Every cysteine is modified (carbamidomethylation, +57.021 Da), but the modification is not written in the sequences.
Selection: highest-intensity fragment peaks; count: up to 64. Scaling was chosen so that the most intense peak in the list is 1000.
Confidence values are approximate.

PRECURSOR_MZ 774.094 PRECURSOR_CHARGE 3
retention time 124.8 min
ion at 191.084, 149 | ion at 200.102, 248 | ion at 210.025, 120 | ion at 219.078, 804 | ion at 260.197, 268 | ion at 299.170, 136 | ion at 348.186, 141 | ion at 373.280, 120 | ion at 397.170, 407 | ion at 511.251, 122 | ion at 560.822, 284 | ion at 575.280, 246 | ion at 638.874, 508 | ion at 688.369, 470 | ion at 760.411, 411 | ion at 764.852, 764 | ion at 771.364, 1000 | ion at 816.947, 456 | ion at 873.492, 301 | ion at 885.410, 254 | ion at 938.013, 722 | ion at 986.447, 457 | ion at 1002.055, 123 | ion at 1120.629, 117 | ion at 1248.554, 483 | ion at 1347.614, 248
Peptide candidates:
- SMVKEIIAGN(deam)GVGPNKDHVLLK 0.85
Mods: deamidation on N10 | Calculated mass: 2319.2621 Da | Share of listed intensity explained: 53% | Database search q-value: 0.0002 | Neutral mass: 2319.260 Da | Order not fixed by the main ion series: S1-M2, A8-N10, G11-V12, G13-V19, L21-K22
Peak labels: 191.08 a2 | 219.08 b2 | 260.20 y2 | 373.28 y3 | 560.82 y10(2+) | 575.28 b5 | 638.87 y12(2+) | 688.37 b6 | 760.41 y15(2+) | 816.95 y16(2+) | 873.49 y17(2+) | 938.01 y18(2+) | 1002.06 y19(2+) | 1120.63 y10

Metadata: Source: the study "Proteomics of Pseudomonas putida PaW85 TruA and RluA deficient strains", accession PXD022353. Organism(s): Pseudomonas putida KT2440. Experimental condition: strain: PaW85 (KT2440 isogenic); material: whole cells; genotype: rluA deletion; medium: M9 glucose + casamino acids; time: mid-log phase. The digest was prepared with trypsin. Analysis was carried out on LTQ Orbitrap XL.